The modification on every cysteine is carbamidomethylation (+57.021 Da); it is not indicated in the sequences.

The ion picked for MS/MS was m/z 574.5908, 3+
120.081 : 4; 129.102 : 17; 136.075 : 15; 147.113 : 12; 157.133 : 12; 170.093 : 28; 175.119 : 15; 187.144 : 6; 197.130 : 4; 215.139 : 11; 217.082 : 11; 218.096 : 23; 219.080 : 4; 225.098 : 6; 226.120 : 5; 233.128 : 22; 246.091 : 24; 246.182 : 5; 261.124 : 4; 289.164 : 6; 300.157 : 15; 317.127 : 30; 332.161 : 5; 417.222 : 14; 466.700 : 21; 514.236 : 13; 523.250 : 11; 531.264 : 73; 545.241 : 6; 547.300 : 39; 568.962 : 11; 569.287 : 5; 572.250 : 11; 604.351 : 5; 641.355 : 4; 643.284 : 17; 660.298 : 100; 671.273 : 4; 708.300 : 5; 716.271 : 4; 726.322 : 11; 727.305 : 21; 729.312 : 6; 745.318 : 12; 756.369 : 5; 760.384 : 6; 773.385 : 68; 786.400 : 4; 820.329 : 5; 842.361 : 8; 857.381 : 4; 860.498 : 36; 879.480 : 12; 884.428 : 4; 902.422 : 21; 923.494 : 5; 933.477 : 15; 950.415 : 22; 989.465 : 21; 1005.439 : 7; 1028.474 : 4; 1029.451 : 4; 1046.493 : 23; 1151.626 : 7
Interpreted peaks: y1 175.119, int. SE 217.082, a2 218.096, b2 246.091, y2 289.164, int. ALD 300.157, b3 317.127, y3 417.222, y4-NH3 514.236, y4 531.264, b5 545.241, y5-NH3 643.284, y5 660.298, b7-NH3 716.271, y6-NH3 756.369, y6 773.385, b8 820.329, y7-H2O 884.428, y7 902.422, y8 989.465, y9-H2O 1028.474, y9-NH3 1029.451, y9 1046.493
ID: NMALDMGSELENQNR (0.99)
Elemental formula: C67H112N22O27S2
Error: -0.2 ppm
Share of listed intensity explained: 53%
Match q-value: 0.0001
Observed mass: 1720.751 Da
Residues whose order the peaks leave open: N1-M2, L4-D5

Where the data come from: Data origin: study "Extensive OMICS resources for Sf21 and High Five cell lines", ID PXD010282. Species in the dataset: Spodoptera frugiperda and Trichoplusia ni. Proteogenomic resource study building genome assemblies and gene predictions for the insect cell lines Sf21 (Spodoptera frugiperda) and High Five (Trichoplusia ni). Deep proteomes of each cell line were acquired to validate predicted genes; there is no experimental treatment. Recorded for this sample: strain: High Five; material: cells; extract: tryptic peptides, high pH reversed-phase prefractionated; method: MaxQuant Andromeda peak list, HCD FTMS. Digestion enzyme: trypsin. These are deconvoluted peaks, so an ion of higher charge, the precursor included, can appear at its 1+ m/z.